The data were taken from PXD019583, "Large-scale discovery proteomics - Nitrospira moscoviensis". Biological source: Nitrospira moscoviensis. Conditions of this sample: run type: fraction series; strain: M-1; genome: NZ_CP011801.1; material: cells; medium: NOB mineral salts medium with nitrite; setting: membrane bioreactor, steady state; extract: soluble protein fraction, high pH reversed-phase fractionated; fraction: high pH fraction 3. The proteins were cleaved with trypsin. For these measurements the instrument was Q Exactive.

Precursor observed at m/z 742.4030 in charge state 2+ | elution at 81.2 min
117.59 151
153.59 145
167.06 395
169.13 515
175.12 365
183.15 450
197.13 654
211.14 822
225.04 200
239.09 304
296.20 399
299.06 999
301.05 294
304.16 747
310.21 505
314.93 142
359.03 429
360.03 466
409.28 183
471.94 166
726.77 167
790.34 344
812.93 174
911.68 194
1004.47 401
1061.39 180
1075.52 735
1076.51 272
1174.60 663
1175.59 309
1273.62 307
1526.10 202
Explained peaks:
- 175.12: y1
- 183.15: a2
- 211.14: b2
- 296.20: int PVV
- 304.16: y2
- 310.21: b3
- 409.28: b4
- 1075.52: y9
Top candidate: LPVVATLEELDER, probability 0.99
Molecular formula: C65H110N16O23
Intensity explained: 34%
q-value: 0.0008
Protein match: ATP-dependent Clp protease ATP-binding subunit ClpX (clpX, A0A0K2G6R0)
Taxon: Nitrospira moscoviensis
Residues whose order the peaks leave open: L1-P2, A5-D11